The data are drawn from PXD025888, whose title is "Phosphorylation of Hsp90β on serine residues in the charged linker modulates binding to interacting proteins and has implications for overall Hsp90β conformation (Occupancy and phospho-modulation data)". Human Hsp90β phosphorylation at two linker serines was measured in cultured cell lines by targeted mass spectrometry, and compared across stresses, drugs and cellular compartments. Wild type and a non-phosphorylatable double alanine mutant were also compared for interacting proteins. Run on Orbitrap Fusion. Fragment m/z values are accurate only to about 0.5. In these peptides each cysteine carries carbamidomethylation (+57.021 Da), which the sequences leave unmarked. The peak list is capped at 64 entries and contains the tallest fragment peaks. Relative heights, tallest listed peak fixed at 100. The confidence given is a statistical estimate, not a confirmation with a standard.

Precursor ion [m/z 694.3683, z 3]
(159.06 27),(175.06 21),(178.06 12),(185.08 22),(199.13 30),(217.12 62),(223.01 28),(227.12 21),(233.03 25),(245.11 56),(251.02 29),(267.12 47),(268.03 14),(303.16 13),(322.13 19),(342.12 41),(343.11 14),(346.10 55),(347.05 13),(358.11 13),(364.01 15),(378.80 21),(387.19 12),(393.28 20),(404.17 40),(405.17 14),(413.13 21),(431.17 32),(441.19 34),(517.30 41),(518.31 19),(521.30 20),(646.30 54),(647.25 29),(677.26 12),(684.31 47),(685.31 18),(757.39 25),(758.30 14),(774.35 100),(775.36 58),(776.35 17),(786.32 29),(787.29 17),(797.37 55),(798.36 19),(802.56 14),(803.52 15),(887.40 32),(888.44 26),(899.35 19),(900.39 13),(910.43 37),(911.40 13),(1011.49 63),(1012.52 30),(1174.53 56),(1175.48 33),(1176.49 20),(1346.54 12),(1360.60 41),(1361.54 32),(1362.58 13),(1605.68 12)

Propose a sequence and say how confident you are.
* YSLLPFWYTLLYQAHR(+10) - 0.99

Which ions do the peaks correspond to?
185.08,y1
322.13,y2
393.28,y3
521.30,y4
684.31,y5
797.37,y6
910.43,y7
1011.49,y8
1174.53,y9
1360.60,y10
251.02,b2
364.01,b3
233.03,b2-H2O
346.10,b3-H2O
223.01,a2
159.06,Imm-W
685.31,y5 iso1
798.36,y6 iso1
911.40,y7 iso1
1012.52,y8 iso1
1175.48,y9 iso1
1361.54,y10 iso1

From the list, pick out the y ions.
y1, y2, y3, y4, y5, y6, y7, y8, y9 and y10.

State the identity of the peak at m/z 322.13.
You are looking at y2 at m/z 322.13, which corresponds to the last 2 residues (HR), charge 1+.